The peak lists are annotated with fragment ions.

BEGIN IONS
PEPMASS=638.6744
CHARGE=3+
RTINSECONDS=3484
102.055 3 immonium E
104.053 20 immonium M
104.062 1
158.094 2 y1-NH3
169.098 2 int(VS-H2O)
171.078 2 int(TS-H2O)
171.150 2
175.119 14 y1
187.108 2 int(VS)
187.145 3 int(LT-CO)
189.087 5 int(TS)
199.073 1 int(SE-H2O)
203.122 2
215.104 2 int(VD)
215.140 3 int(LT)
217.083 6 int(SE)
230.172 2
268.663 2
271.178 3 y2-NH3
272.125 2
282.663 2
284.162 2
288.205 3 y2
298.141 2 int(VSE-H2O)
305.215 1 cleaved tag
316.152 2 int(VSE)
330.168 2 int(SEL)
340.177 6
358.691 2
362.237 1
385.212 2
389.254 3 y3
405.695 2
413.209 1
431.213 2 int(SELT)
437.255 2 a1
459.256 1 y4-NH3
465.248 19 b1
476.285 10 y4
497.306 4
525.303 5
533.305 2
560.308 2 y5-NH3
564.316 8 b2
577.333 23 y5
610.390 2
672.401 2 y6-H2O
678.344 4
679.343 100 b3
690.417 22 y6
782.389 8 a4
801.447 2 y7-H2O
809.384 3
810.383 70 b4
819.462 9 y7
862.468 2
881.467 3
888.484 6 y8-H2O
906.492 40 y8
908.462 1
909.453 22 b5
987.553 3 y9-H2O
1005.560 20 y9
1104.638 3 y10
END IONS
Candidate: [+304.2071]-C[+57.0215]VDMVVSELTSTIR
Match confidence: firm, 99%
Runners-up: none in contention
Precursor mass error: +4.7 ppm

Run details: The sample was obtained from Mus musculus. The proteins had been digested by trypsin. The instrument in this experiment was Orbitrap Fusion Lumos.